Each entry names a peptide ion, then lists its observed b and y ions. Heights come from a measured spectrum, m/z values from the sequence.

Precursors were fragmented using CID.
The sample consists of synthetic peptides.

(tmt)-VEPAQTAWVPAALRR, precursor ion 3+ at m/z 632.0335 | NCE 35
> moz 258.17 intensity 5 assignment y4^2
> moz 329.24 intensity 8 assignment b1
> moz 331.22 intensity 1 assignment y2
> moz 342.22 intensity 42 assignment y6^2
> moz 391.75 intensity 8 assignment y7^2
> moz 444.30 intensity 3 assignment y3
> moz 458.28 intensity 30 assignment b2
> moz 484.79 intensity 8 assignment y8^2
> moz 515.34 intensity 9 assignment y4
> moz 520.31 intensity 7 assignment y9^2
> moz 555.33 intensity 5 assignment b3
> moz 570.84 intensity 6 assignment y10^2
> moz 586.38 intensity 10 assignment y5
> moz 670.38 intensity 3 assignment y12^2
> moz 683.43 intensity 100 assignment y6
> moz 718.91 intensity 31 assignment y13^2
> moz 754.43 intensity 14 assignment b5
> moz 782.50 intensity 11 assignment y7
> moz 783.43 intensity 21 assignment y14^2
> moz 855.48 intensity 9 assignment b6
> moz 860.49 intensity 57 assignment b14^2
> moz 926.51 intensity 62 assignment b7
> moz 968.58 intensity 7 assignment y8
> moz 1112.59 intensity 11 assignment b8
> moz 1140.66 intensity 1 assignment y10
> moz 1211.66 intensity 9 assignment b9

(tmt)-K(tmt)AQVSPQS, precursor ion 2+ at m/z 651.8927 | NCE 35
> moz 234.11 intensity 2 assignment y2
> moz 331.16 intensity 28 assignment y3
> moz 418.19 intensity 9 assignment y4
> moz 443.30 intensity 24 assignment b4^2
> moz 486.82 intensity 54 assignment b5^2
> moz 517.26 intensity 2 assignment y5
> moz 535.34 intensity 3 assignment b6^2
> moz 587.43 intensity 19 assignment b1
> moz 599.37 intensity 100 assignment b7^2
> moz 645.32 intensity 6 assignment y6
> moz 658.47 intensity 2 assignment b2
> moz 716.36 intensity 2 assignment y7
> moz 786.52 intensity 12 assignment b3
> moz 885.59 intensity 27 assignment b4
> moz 972.62 intensity 74 assignment b5

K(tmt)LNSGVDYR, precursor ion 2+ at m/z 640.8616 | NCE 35
> moz 338.18 intensity 81 assignment y2
> moz 471.35 intensity 3 assignment b2
> moz 472.27 intensity 1 assignment b7^2
> moz 585.39 intensity 2 assignment b3
> moz 609.30 intensity 12 assignment y5
> moz 696.33 intensity 1 assignment y6
> moz 729.45 intensity 1 assignment b5
> moz 810.37 intensity 1 assignment y7
> moz 828.51 intensity 4 assignment b6
> moz 943.54 intensity 100 assignment b7
> moz 1106.60 intensity 3 assignment b8

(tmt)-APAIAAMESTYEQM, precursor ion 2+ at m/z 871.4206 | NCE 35
> moz 278.12 intensity 10 assignment y2
> moz 301.21 intensity 12 assignment b1
> moz 407.16 intensity 12 assignment y3
> moz 469.30 intensity 12 assignment b3
> moz 570.22 intensity 19 assignment y4
> moz 582.38 intensity 31 assignment b4
> moz 653.42 intensity 35 assignment b5
> moz 671.27 intensity 17 assignment y5
> moz 724.46 intensity 100 assignment b6
> moz 758.30 intensity 42 assignment y6
> moz 855.50 intensity 56 assignment b7
> moz 887.35 intensity 15 assignment y7
> moz 984.54 intensity 73 assignment b8
> moz 1018.39 intensity 21 assignment y8
> moz 1071.57 intensity 33 assignment b9
> moz 1089.42 intensity 19 assignment y9
> moz 1160.46 intensity 23 assignment y10
> moz 1172.62 intensity 40 assignment b10
> moz 1273.54 intensity 8 assignment y11
> moz 1335.68 intensity 54 assignment b11
> moz 1441.63 intensity 12 assignment y13
> moz 1464.72 intensity 44 assignment b12

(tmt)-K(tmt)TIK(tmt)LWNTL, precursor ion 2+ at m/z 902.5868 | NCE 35
> moz 558.85 intensity 7 assignment y7^2
> moz 579.91 intensity 47 assignment b4^2
> moz 587.43 intensity 23 assignment b1
> moz 636.45 intensity 69 assignment b5^2
> moz 688.48 intensity 9 assignment b2
> moz 729.49 intensity 55 assignment b6^2
> moz 786.52 intensity 100 assignment b7^2
> moz 801.56 intensity 15 assignment b3
> moz 837.04 intensity 83 assignment b8^2
> moz 1003.61 intensity 18 assignment y6
> moz 1116.70 intensity 10 assignment y7
> moz 1158.82 intensity 9 assignment b4
> moz 1217.75 intensity 21 assignment y8
> moz 1271.90 intensity 6 assignment b5

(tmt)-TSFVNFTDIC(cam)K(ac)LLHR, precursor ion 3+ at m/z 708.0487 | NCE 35
> moz 312.18 intensity 37 assignment y2
> moz 331.22 intensity 6 assignment b1
> moz 354.73 intensity 2 assignment y5^2
> moz 418.25 intensity 7 assignment b2
> moz 425.26 intensity 41 assignment y3
> moz 434.74 intensity 14 assignment y6^2
> moz 491.29 intensity 54 assignment y7^2
> moz 538.35 intensity 38 assignment y4
> moz 548.80 intensity 14 assignment y8^2
> moz 565.32 intensity 36 assignment b3
> moz 599.32 intensity 23 assignment y9^2
> moz 664.39 intensity 64 assignment b4
> moz 672.86 intensity 20 assignment y10^2
> moz 729.88 intensity 13 assignment y11^2
> moz 778.43 intensity 100 assignment b5
> moz 779.41 intensity 37 assignment y12^2
> moz 792.90 intensity 15 assignment b11^2
> moz 849.44 intensity 14 assignment b12^2
> moz 852.95 intensity 4 assignment y13^2
> moz 868.48 intensity 89 assignment y6
> moz 896.46 intensity 5 assignment y14^2
> moz 925.50 intensity 24 assignment b6
> moz 974.51 intensity 69 assignment b14^2
> moz 981.57 intensity 27 assignment y7
> moz 1026.55 intensity 12 assignment b7
> moz 1096.59 intensity 43 assignment y8
> moz 1141.57 intensity 55 assignment b8
> moz 1197.64 intensity 18 assignment y9
> moz 1254.66 intensity 28 assignment b9
> moz 1344.71 intensity 2 assignment y10
> moz 1414.69 intensity 4 assignment b10
> moz 1584.79 intensity 1 assignment b11
> moz 1810.96 intensity 4 assignment b13

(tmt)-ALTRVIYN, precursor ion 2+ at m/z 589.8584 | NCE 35
> moz 296.12 intensity 3 assignment y2
> moz 301.21 intensity 26 assignment b1
> moz 332.69 intensity 4 assignment y5^2
> moz 336.22 intensity 41 assignment b4^2
> moz 385.76 intensity 21 assignment b5^2
> moz 409.21 intensity 7 assignment y3
> moz 414.29 intensity 29 assignment b2
> moz 439.76 intensity 3 assignment y7^2
> moz 442.30 intensity 3 assignment b6^2
> moz 508.28 intensity 8 assignment y4
> moz 515.34 intensity 40 assignment b3
> moz 523.83 intensity 100 assignment b7^2
> moz 664.38 intensity 9 assignment y5
> moz 671.44 intensity 5 assignment b4
> moz 765.43 intensity 30 assignment y6
> moz 770.51 intensity 5 assignment b5
> moz 878.51 intensity 38 assignment y7

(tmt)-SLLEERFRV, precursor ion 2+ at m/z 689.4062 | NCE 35
> moz 317.20 intensity 2 assignment b1
> moz 418.22 intensity 1 assignment y6^2
> moz 421.26 intensity 4 assignment y3
> moz 430.29 intensity 2 assignment b2
> moz 474.77 intensity 1 assignment y7^2
> moz 479.28 intensity 2 assignment b6^2
> moz 531.31 intensity 1 assignment y8^2
> moz 543.37 intensity 4 assignment b3
> moz 552.82 intensity 2 assignment b7^2
> moz 577.36 intensity 9 assignment y4
> moz 630.87 intensity 100 assignment b8^2
> moz 672.41 intensity 28 assignment b4
> moz 706.40 intensity 7 assignment y5
> moz 801.46 intensity 14 assignment b5
> moz 948.53 intensity 1 assignment y7
> moz 957.56 intensity 2 assignment b6
> moz 1104.63 intensity 1 assignment b7

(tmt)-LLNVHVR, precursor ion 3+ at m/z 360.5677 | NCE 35
> moz 175.12 intensity 13 assignment y1
> moz 206.13 intensity 47 assignment y3^2
> moz 255.66 intensity 19 assignment y4^2
> moz 274.19 intensity 70 assignment y2
> moz 312.68 intensity 7 assignment y5^2
> moz 343.25 intensity 21 assignment b1
> moz 369.22 intensity 2 assignment y6^2
> moz 403.76 intensity 19 assignment b5^2
> moz 411.25 intensity 100 assignment y3
> moz 453.29 intensity 2 assignment b6^2
> moz 456.34 intensity 27 assignment b2
> moz 510.31 intensity 15 assignment y4
> moz 570.38 intensity 74 assignment b3
> moz 624.36 intensity 4 assignment y5
> moz 669.45 intensity 30 assignment b4
> moz 737.44 intensity 1 assignment y6

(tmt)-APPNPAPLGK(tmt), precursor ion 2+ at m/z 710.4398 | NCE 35
> moz 301.21 intensity 7 assignment b1
> moz 433.30 intensity 2 assignment y2
> moz 511.81 intensity 3 assignment y8^2
> moz 560.34 intensity 100 assignment y9^2
> moz 609.36 intensity 5 assignment b4
> moz 643.43 intensity 16 assignment y4
> moz 777.45 intensity 4 assignment b6
> moz 811.52 intensity 13 assignment y6
> moz 925.57 intensity 2 assignment y7
> moz 1022.62 intensity 3 assignment y8
> moz 1119.67 intensity 16 assignment y9

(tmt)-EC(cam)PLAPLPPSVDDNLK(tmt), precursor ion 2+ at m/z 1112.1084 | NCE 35
> moz 359.21 intensity 5 assignment b1
> moz 376.28 intensity 8 assignment y1
> moz 489.36 intensity 3 assignment y2
> moz 519.24 intensity 21 assignment b2
> moz 603.40 intensity 22 assignment y3
> moz 607.33 intensity 8 assignment y9^2
> moz 616.30 intensity 9 assignment b3
> moz 712.40 intensity 3 assignment y11^2
> moz 718.43 intensity 23 assignment y4
> moz 729.38 intensity 40 assignment b4
> moz 747.92 intensity 2 assignment y12^2
> moz 800.42 intensity 80 assignment b5
> moz 804.46 intensity 3 assignment y13^2
> moz 833.46 intensity 9 assignment y5
> moz 852.99 intensity 1 assignment y14^2
> moz 897.47 intensity 7 assignment b6
> moz 932.53 intensity 7 assignment y6
> moz 1010.55 intensity 76 assignment b7
> moz 1019.56 intensity 6 assignment y7
> moz 1116.61 intensity 2 assignment y8
> moz 1213.66 intensity 100 assignment y9
> moz 1291.69 intensity 2 assignment b10
> moz 1326.75 intensity 5 assignment y10
> moz 1390.76 intensity 4 assignment b11
> moz 1423.80 intensity 71 assignment y11
> moz 1494.84 intensity 15 assignment y12
> moz 1505.79 intensity 9 assignment b12
> moz 1620.81 intensity 12 assignment b13
> moz 1704.97 intensity 10 assignment y14
> moz 1734.86 intensity 2 assignment b14
> moz 1847.94 intensity 5 assignment b15
> moz 1865.00 intensity 2 assignment y15